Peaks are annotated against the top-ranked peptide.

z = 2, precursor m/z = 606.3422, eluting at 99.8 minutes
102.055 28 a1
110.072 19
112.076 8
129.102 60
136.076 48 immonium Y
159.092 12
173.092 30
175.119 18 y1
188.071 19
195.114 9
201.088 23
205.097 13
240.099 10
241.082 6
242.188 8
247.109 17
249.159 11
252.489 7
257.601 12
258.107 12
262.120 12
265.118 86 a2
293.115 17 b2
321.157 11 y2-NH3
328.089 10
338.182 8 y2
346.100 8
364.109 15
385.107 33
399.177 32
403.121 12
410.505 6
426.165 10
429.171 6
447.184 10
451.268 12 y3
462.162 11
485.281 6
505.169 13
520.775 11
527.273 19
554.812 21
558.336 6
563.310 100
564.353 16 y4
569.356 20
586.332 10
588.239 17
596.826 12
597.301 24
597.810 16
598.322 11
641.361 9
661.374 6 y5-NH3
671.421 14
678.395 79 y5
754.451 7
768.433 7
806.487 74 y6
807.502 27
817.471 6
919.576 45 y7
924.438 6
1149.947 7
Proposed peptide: EYLKNIIYR (0.99)
Modified residues: none
Elemental formula: C57H90N14O15
Monoisotopic mass: 1210.6710 Da
Cleavages seen: 7 of 8
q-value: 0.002
Protein match: GRIP and coiled-coil domain-containing protein 1 (GCC1, Q96CN9)
Observed mass: 1210.670 Da
Order not shown by the fragments: E1-Y2

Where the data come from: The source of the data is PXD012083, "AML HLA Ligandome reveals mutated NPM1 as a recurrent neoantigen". The biological material was derived from Homo sapiens. The workflow contained no protease digestion step. Tandem mass spectra were obtained by HCD.